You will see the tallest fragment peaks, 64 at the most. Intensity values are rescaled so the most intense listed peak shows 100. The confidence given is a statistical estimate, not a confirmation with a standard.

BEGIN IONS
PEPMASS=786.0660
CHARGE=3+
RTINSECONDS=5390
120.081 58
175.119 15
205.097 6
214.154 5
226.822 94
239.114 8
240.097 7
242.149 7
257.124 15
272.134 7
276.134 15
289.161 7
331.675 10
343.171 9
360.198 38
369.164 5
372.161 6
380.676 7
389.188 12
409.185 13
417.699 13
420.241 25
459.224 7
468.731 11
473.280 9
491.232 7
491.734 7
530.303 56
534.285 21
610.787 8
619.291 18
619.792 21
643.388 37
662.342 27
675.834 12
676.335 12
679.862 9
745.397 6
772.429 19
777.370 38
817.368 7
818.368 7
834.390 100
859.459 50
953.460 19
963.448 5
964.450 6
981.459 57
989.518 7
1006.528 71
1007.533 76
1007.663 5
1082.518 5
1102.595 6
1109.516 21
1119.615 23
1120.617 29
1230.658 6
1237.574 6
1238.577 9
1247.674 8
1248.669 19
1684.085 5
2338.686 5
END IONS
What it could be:
1. (+304.21)-DNQDGFQQLFSELGIANR: confident, 99%
Modifications: a TMTpro tag on the N-terminus; Precursor error: -0.8 ppm; Matched intensity: 73%; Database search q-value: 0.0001
Peak identities: imm. F at 120.081; y1 at 175.119; int(GF) at 205.097; int(QL-CO) at 214.154; int(QL) at 242.149; int(QQ) at 257.124; y2-NH3 at 272.134; int(FQ) at 276.134; y2 at 289.161; y3-NH3 at 343.171; y3 at 360.198; b1 at 420.241; y4 at 473.280; y5 at 530.303; b2 at 534.285; y6 at 643.388; b3 at 662.342; y12-NH3 2+ at 679.862; y7 at 772.429; b4 at 777.370; b5-NH3 at 817.368; b5 at 834.390; y8 at 859.459; a6 at 953.460; b6-H2O at 963.448; b6-H2O iso1 at 964.450; b6 at 981.459; y9 at 1006.528; y9 iso1 at 1007.533; y10-NH3 at 1102.595; b7 at 1109.516; y10 at 1119.615; y10 iso1 at 1120.617; b8 at 1237.574; b8 iso1 at 1238.577; y11 at 1247.674

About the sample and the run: Proteins were subjected to digestion with trypsin. The instrument in this experiment was Orbitrap Fusion Lumos.